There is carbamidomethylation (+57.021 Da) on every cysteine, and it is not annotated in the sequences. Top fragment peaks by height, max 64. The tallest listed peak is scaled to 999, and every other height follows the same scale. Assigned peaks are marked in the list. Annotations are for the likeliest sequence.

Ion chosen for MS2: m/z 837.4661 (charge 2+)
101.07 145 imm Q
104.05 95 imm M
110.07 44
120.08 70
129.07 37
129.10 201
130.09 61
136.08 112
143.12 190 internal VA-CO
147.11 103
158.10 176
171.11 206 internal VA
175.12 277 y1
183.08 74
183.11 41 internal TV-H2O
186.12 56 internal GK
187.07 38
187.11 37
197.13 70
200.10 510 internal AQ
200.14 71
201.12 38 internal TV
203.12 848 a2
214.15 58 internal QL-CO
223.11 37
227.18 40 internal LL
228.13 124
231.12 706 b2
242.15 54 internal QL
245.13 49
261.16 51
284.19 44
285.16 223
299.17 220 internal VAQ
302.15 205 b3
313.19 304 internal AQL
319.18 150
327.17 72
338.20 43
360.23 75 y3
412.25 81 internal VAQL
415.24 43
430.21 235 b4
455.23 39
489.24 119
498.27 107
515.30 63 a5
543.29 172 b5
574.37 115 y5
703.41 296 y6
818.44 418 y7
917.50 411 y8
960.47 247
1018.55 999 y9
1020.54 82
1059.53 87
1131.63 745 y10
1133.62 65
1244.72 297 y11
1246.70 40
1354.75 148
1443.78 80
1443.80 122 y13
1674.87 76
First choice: MVAQLLTVDETLGKR - 0.99
Modifications: none
Monoisotopic mass: 1672.9182 Da
Mass error: -0.3 ppm
Measured neutral mass: 1672.918 Da
Residues the ladder does not order: M1-V2, T11-L12, G13-K14

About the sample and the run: Enzyme used for proteolysis: trypsin. Tandem mass spectra were obtained on Q Exactive. Multiply charged fragments may be listed at their singly charged m/z, since the data were charge-deconvoluted.